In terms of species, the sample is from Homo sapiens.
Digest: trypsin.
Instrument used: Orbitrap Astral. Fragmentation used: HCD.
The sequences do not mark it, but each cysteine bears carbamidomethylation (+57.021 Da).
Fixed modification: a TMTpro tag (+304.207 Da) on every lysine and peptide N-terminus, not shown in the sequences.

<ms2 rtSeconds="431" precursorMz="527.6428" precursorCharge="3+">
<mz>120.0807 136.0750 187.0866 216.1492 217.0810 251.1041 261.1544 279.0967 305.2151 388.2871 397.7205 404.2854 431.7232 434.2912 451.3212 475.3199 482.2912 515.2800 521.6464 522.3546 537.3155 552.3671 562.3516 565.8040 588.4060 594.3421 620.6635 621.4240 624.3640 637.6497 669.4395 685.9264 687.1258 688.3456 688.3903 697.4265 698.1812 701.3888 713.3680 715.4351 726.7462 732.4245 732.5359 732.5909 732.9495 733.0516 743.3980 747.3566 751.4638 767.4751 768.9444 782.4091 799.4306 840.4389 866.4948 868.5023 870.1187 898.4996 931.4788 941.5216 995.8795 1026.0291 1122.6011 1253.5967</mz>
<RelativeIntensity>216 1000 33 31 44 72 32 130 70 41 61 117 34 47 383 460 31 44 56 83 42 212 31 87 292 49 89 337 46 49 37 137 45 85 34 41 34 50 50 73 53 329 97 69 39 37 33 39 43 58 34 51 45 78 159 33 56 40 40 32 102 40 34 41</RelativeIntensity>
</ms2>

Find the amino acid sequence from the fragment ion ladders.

The uncharged mass of the precursor at m/z 527.6428 (3+) is 1579.907 Da.

From a start of water plus a proton (19.018), the y ions read from the C-terminal end:
y1 451.3212: +432.3034 = K(+304.21)
y2 552.3671: +101.0459 = T
y3 715.4351: +163.0680 = Y
The last y ion falls 865.48 short of MH+, which corresponds to an unassigned stretch

The b ladder begins at 1.007 (a proton) and is read from the N-terminus:
b1 404.2854: +403.2781 = V with the terminal +304.21
b2 475.3199: +71.0345 = A
b3 588.4060: +113.0861 = L/I
b4 751.4638: +163.0578 = Y
b5 866.4948: +115.0310 = D
MH+ - H2O - last b ion: 696.41 = an unassigned stretch

Record: peptide VAIYDYTK, matched; mass 1579.911 Da, calculated. Note that the steps do not separate L from I.

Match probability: 99%
Marked peaks: {"136.0750": "immonium Y", "251.1041": "internal YD-CO", "279.0967": "internal YD", "305.2151": "cleaved tag", "404.2854": "b1", "434.2912": "y1-NH3", "451.3212": "y1", "475.3199": "b2", "521.6464": "p-H2O(3+)", "552.3671": "y2", "588.4060": "b3", "697.4265": "y3-H2O", "715.4351": "y3", "751.4638": "b4", "866.4948": "b5"}